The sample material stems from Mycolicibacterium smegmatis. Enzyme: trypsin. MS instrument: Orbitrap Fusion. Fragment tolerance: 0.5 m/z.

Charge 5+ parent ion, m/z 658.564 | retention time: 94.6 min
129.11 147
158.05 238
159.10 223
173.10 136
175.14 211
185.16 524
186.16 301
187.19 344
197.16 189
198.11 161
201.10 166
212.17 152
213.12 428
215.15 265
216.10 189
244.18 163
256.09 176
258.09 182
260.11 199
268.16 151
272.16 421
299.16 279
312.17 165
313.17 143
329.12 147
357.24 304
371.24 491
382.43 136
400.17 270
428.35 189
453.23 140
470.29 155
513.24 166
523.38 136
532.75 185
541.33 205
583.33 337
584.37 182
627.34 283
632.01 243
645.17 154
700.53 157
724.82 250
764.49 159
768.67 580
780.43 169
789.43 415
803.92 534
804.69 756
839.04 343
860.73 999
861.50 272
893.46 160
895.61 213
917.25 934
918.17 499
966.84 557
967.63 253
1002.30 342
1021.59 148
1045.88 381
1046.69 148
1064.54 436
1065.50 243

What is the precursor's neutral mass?
Computed: 3287.784 Da. Method: (m/z − 1.00728) × 5.

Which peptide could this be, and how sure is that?
LTAALASQISDGASAVLLASEQAVKEHNLKPR
Estimated confidence: very high

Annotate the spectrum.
{"175.14": "y1", "272.16": "y2", "400.17": "y3", "627.34": "y5", "764.49": "y6", "893.46": "y7", "1021.59": "y8", "768.67": "y13++", "803.92": "y14++", "860.73": "y15++", "917.25": "y16++", "966.84": "y17++", "1002.30": "y18++", "1045.88": "y19++", "215.15": "b2", "357.24": "b4", "470.29": "b5", "541.33": "b6", "158.05": "y1-NH3", "197.16": "b2-H2O", "268.16": "b3-H2O", "523.38": "b6-H2O", "187.19": "a2", "258.09": "a3", "513.24": "y4 or a6"}

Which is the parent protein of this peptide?
Acetyl-CoA acetyltransferase (MSMEG_6008, A0R4Z5), residues 231 to 262.

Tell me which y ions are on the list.
y1, y2, y3, y5, y6, y7, y8, y13, y14, y15, y16, y17, y18 and y19.

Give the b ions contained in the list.
b2, b4, b5 and b6.

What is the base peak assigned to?
m/z 860.73 is assigned as y15++, that is, the last 15 residues (LASEQAVKEHNLKPR), charge 2+.